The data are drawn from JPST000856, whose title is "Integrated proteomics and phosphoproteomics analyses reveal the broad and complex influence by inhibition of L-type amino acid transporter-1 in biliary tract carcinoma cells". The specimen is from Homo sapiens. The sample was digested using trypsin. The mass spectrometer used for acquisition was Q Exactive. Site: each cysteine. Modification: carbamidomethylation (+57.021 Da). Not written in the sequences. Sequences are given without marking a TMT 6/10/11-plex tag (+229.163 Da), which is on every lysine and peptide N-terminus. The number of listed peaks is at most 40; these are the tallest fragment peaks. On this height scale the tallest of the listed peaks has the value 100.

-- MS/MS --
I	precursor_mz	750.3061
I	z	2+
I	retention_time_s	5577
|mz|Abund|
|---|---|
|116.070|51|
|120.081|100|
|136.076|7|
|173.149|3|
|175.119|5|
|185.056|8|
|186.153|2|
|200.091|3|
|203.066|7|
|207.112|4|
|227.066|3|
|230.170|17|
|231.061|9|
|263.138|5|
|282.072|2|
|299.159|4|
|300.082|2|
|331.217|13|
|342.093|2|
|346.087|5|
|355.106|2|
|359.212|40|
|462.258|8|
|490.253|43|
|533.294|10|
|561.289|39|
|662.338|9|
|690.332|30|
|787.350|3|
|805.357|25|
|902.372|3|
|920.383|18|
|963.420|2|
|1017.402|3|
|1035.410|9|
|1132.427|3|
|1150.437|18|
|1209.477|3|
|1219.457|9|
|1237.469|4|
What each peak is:
* 116.070 = y1
* 263.138 = y2
* 359.212 = b1
* 490.253 = b2
* 561.289 = b3
* 690.332 = b4
* 805.357 = b5
* 920.383 = b6
* 1035.410 = b7
* 1150.437 = b8
* 1237.469 = b9
* 787.350 = b5-H2O
* 902.372 = b6-H2O
* 1017.402 = b7-H2O
* 1132.427 = b8-H2O
* 1219.457 = b9-H2O
* 331.217 = a1
* 462.258 = a2
* 533.294 = a3
* 662.338 = a4
* 1209.477 = a9
* 185.056 = int DS-H2O
* 203.066 = int DS
* 231.061 = int DD
* 346.087 = int DDD
* 120.081 = imm(F)
* 230.170 = whole tag
Call: EMAEDDDDSFP (confidence 0.99)
Formula: C59[13C]4H91N12[15N]O27S | Precursor error: +0.3 ppm | Share of listed intensity explained: 92% | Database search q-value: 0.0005 | Order not fixed by the main ion series: none